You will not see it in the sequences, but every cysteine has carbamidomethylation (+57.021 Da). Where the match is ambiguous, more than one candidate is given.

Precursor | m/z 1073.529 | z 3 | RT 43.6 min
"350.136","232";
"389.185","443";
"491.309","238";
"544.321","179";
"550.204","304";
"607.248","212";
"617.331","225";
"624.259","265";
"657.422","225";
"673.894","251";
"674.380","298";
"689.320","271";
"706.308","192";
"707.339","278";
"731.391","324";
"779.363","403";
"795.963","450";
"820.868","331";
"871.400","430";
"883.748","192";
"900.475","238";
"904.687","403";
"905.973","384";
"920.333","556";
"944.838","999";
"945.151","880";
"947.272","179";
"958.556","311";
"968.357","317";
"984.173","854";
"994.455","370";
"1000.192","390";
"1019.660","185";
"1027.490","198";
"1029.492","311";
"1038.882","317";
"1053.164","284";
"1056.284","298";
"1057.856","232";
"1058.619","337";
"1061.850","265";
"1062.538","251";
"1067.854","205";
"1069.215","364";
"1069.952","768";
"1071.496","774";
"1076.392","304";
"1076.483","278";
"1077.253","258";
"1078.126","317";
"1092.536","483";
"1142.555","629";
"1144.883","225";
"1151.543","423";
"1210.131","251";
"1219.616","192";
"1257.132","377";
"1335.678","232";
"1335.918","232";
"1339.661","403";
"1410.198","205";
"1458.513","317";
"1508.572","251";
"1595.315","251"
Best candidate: AAEDYGVTKTDMFQTVDLFEGKDLAAVQR (confidence 90%)
Molecular formula: C141H220N36O48S; Calculated monoisotopic mass: 3217.5601 Da; Explained intensity: 16%; Observed mass: 3217.565 Da; Order taken from the database: A1-Y5, G6-V7, T8-K9, T10-D11, M12-Q14, T15-V16, D17-L18, F19-L24, A25-R29
Ions assigned:
544.321: y5
550.204: b5
617.331: y11++
706.308: b7
731.391: y13++
779.363: b14++
820.868: b15-H2O++
1067.854: parent-NH3+++
1142.555: y20++
1151.543: b11
1257.132: y22++

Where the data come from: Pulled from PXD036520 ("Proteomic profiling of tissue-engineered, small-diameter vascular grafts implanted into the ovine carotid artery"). Sample: Ovis aries. The proteins underwent trypsin digestion. MS instrument: timsTOF Pro.